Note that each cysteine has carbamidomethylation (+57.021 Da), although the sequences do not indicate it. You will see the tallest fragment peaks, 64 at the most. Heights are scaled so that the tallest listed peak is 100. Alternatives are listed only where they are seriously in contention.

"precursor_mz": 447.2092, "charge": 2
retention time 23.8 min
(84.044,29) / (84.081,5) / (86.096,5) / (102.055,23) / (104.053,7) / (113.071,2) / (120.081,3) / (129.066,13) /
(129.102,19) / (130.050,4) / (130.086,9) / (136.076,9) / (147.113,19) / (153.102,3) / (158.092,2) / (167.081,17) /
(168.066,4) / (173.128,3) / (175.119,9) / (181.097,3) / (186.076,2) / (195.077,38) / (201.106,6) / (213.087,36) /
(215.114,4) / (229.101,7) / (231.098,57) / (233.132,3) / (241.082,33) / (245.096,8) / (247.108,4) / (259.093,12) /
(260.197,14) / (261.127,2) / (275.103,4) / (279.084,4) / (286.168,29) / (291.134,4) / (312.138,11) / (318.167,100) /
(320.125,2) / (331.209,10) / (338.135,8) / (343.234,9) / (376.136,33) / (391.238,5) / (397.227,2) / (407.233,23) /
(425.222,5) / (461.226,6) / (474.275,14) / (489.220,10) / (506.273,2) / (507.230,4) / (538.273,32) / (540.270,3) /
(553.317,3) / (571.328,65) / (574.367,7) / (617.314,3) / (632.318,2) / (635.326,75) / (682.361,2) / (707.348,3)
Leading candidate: EEPMM(+15.99)LK, 60% or EEPM(+15.99)MLK, 35%
Observed mass: 892.404 Da
Labelled peaks under the best match: 147.113 -> y1, 260.197 -> y2, 407.233 -> y3, 538.273 -> y4, 635.326 -> y5, 318.167 -> y5++, 259.093 -> b2, 129.102 -> y1-H2O, 130.086 -> y1-NH3, 343.234 -> y3-CH4SO, 474.275 -> y4-CH4SO, 261.127 -> y4-NH3++, 571.328 -> y5-CH4SO, 286.168 -> y5-CH4SO++, 241.082 -> b2-H2O, 338.135 -> b3-H2O, 102.055 -> a1, 231.098 -> a2, 201.106 -> internal PM-CO, 229.101 -> internal PM, 279.084 -> internal MM(+15.99), 376.136 -> internal PMM(+15.99), 489.220 -> internal PMM(+15.99)L, 84.044 -> imm(E-H2O), 84.081 -> imm(K-NH3), 86.096 -> imm(L/I), 104.053 -> imm(M)

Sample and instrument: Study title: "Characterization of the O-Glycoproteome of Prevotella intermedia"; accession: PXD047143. Sample origin: Prevotella intermedia ATCC 25611 = DSM 20706. Experimental condition: strain: ATCC 25611. The digesting enzyme was trypsin. Instrument for these spectra: Orbitrap Fusion Lumos.